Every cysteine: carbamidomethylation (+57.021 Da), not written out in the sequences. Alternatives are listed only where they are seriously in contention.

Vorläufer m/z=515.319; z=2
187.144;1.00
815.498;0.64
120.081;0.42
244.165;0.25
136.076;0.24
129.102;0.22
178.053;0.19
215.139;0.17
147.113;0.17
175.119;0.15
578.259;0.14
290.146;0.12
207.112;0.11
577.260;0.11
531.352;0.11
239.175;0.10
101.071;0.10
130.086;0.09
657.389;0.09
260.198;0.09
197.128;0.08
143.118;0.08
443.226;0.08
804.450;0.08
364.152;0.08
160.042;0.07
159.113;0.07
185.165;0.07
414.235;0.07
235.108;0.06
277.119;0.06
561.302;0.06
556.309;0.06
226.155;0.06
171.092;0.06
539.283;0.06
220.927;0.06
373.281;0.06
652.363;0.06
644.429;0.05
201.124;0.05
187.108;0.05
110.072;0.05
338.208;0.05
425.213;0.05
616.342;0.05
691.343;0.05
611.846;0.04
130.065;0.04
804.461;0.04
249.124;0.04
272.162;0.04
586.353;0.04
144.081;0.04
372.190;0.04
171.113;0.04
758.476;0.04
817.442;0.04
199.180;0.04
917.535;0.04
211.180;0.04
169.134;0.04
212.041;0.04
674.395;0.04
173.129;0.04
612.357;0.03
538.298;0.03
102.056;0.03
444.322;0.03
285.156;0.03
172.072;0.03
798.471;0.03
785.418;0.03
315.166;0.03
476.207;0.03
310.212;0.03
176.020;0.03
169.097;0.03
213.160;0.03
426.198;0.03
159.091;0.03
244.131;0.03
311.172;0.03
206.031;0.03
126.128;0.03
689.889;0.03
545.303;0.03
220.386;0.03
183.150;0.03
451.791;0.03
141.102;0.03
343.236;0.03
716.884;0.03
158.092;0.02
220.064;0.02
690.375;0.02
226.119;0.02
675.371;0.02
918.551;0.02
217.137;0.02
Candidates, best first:
1) TLGNLSAILK | confident, 99%
PTMs: none
Formula: C46H84N12O14
Calculated monoisotopic mass: 1028.6230 Da
Intensity explained: 40%
Cleavages seen: 8 of 9
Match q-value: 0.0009
Measured neutral mass: 1028.623 Da
Fragment ions:
| m/z | ion |
|---|---|
| 147.113 | y1 |
| 260.198 | y2 |
| 373.281 | y3 |
| 444.322 | y4 |
| 531.352 | y5 |
| 644.429 | y6 |
| 758.476 | y7 |
| 815.498 | y8 |
| 215.139 | b2 |
| 272.162 | b3 |
| 129.102 | y1-18 |
| 130.086 | y1-17 |
| 798.471 | y8-17 |
| 197.128 | b2-18 |
| 187.144 | a2 |
| 244.165 | a3 |
| 285.156 | internal-LGN |
| 315.166 | internal-NLS |
| 372.190 | internal-GNLS |

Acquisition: The peptides result from digestion with trypsin. Multiply charged fragments may be listed at their singly charged m/z, since the data were charge-deconvoluted.